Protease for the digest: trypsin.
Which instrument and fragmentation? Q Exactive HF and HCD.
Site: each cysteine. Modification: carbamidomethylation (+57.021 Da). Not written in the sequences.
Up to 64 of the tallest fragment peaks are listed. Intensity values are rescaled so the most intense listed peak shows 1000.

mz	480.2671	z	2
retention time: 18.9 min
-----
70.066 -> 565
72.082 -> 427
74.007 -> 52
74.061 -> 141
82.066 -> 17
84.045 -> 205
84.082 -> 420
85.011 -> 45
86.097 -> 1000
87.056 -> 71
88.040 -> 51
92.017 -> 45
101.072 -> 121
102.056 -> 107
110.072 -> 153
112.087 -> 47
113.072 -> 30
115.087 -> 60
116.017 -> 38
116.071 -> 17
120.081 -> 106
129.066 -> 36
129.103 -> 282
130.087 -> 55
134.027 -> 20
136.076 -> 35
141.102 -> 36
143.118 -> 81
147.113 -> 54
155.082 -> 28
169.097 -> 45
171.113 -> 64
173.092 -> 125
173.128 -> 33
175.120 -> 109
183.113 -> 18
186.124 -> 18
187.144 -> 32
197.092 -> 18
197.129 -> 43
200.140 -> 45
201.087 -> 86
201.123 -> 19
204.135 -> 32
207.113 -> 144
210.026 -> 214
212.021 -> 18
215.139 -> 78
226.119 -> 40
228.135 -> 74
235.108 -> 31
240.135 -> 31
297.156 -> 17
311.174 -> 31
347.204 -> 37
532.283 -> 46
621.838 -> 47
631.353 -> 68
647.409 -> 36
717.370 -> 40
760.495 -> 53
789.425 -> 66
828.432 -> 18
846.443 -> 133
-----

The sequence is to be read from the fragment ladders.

Charge 2+ and m/z 480.2671 put the neutral mass of the precursor at 958.520 Da.

y series from the C-terminal end, starting value H2O + H+ (19.018):
y1 175.120: +156.102 = R
y3 347.204: +172.084 = tentatively A + T, order unknown
y5 532.283: +185.079 = tentatively A + N, or G + Q, order unknown
y6 631.353: +99.070 = V
y8 789.425: +158.072 = tentatively A + S, or G + T, order unknown
y9 846.443: +57.018 = G
Last y -> MH+ (whole peptide): 113.08 = L/I

b-ion ladder, read starting at the N-terminus, from a single proton (1.007):
b2 171.113: +170.106 = tentatively A + V, or G + L/I, order unknown
b3 228.135: +57.022 = G

Across the two ladders, b 228.135 to the complement of y 631.353: 101.05 = T

That gives LGGTV[gap 185.079][gap 172.084]R; these steps do not settle the rest. Read L as L or I.

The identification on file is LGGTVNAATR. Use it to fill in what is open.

Gap 185.079 -> NA (185.080)
Gap 172.084 -> AT (172.085)
Peptide mass: 958.520 Da (calculated).

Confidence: 99%
Peak labels:
- Imm-V, 72.082
- Imm-T, 74.061
- Imm-L/I, 86.097
- Imm-N, 87.056
- Imm-R-NH3, 112.087
- a2, 143.118
- b2, 171.113
- y1, 175.120
- a3, 200.140
- b3, 228.135
- b4-H2O, 311.174
- y3, 347.204
- y5, 532.283
- y6, 631.353
- y8, 789.425
- y9-H2O, 828.432
- y9, 846.443